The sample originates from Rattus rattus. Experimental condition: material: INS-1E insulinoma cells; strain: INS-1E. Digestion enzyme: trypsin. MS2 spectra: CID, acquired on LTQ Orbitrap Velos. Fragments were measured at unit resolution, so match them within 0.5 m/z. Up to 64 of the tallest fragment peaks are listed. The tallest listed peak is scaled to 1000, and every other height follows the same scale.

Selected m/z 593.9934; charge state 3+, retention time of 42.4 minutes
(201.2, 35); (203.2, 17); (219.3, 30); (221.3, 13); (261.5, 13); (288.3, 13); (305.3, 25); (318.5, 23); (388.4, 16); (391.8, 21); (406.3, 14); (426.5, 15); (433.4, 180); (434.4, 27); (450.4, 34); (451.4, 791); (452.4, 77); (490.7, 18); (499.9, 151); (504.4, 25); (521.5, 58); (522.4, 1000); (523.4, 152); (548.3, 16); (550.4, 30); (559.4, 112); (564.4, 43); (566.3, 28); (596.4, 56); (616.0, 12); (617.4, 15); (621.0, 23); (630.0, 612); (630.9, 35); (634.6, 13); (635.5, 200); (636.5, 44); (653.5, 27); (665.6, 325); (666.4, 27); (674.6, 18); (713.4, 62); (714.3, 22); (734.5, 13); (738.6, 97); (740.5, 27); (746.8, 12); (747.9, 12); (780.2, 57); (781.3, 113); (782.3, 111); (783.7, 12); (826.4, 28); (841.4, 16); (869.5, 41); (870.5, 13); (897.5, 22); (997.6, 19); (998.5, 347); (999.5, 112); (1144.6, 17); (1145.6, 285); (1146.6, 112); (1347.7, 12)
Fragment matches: y1+ (451.4), y2+ (522.4), y3+ (635.5), y3++ (318.5), y4++ (391.8), y9+ (1347.7), b1+ (433.4), b2+ (596.4), b3+ (653.5), b4+ (740.5), b5+ (869.5), b6+ (998.5), b6++ (499.9), b7+ (1145.6), b8++ (630.0), b9++ (665.6), y2-H2O+ (504.4), b8-H2O++ (621.0), y1+ isotope (452.4), y2+ isotope (523.4), y3+ isotope (636.5), b5+ isotope (870.5), b6+ isotope (999.5), b7+ isotope (1146.6)
Proposed peptide: (+304.21)-QYGSEEFLAK(+304.21)
Assignment confidence: 99%
Also possible: none in contention
Precursor error: -4.5 ppm
Matched intensity: 78%
Backbone bonds with an ion: 9 of 9
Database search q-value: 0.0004
Residues the ladder does not order: none